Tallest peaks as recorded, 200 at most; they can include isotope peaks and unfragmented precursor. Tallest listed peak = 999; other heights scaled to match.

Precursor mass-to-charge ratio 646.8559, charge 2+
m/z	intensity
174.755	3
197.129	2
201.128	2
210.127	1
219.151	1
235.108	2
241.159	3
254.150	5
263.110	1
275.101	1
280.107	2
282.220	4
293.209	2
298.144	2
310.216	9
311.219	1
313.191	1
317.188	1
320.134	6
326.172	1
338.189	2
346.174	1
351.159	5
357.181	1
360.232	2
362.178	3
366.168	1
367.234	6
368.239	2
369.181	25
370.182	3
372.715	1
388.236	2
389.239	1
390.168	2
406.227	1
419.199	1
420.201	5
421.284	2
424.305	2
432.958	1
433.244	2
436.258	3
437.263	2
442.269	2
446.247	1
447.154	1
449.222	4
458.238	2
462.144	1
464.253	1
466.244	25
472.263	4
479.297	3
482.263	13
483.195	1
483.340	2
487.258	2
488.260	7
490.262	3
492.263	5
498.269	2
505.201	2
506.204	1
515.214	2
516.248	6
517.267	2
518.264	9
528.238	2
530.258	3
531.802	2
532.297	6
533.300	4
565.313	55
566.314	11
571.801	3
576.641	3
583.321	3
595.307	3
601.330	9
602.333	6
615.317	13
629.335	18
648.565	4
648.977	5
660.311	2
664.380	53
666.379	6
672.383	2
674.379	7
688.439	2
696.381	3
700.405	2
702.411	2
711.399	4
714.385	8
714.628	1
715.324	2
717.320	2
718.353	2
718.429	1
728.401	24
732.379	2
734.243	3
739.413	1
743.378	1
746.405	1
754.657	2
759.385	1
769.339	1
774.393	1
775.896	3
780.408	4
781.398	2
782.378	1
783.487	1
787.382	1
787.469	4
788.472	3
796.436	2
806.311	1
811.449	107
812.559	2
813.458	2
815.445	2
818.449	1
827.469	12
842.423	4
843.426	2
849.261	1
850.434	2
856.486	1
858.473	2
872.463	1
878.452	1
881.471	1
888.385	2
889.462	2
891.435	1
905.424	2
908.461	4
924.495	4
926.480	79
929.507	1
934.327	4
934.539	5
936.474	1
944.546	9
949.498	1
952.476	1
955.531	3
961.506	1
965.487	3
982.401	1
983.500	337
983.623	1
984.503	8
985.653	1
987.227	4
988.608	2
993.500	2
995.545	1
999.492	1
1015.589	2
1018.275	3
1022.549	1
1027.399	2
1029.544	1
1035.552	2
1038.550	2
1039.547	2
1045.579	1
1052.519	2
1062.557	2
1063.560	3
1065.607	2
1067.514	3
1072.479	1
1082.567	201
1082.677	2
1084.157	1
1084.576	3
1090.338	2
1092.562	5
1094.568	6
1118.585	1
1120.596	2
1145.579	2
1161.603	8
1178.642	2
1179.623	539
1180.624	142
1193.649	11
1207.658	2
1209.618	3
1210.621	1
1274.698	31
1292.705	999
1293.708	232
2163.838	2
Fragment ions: y3 +QYR (466.244); y4 +V (565.313); y5 +V (664.380); y6 +F (811.449); y6++ (406.227); y7 +D (926.480); y8 +G (983.500); y9 +V (1082.567); y10 +P (1179.623); b3 +LPV (310.216); b4 +G (367.234); b5 +D (482.263); b6 +F (629.335); b7 +V (728.401); b8 +V (827.469); b9 +Q (955.531); b10 +Y (1118.585); y3-NH3 (449.222); y7-H2O (908.461); y8-H2O (965.487); y10-H2O (1161.603); b5-H2O (464.253); a3 (282.220); a7 (700.405); precursor (1292.705); int(PV) (197.129); int(PVG) (254.150); int(PVGD) (369.181); int(PVGDF) (516.248); int(PVGDFV) (615.317); b3 isotope (311.219); b4 isotope (368.239); int(PVGD) isotope (370.182); y4 isotope (566.314); y8 isotope (984.503); y10 isotope (1180.624); precursor isotope (1293.708)
Suggested sequence: LPVGDFVVQYR [99%]
PTMs: none
Formula: C61H93N15O16
Theoretical neutral mass: 1291.6925 Da
Explained intensity: 88%
Bonds covered: 10 of 10
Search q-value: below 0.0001
Precursor neutral mass: 1291.697 Da
Order taken from the database: none

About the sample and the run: Origin (species): Phytophthora nicotianae. Flagella and cell bodies separated, membrane proteins enriched (Mem-PER kit), SDS-PAGE gel bands trypsin-digested, C18 desalted; nanoElute C18 Aurora column, timsTOF Pro, positive DDA-PASEF, PEAKS label-free quantification. Recorded for this sample: material: zoospore flagella membrane fraction; time: zoospore stage; medium: V8 liquid medium, then 2% water agar for 7 days, zoospores released in water; extract: membrane-enriched (Mem-PER), SDS-PAGE gel band in-gel tryptic digest. Digestion was done with trypsin. For these measurements the instrument was timsTOF Pro.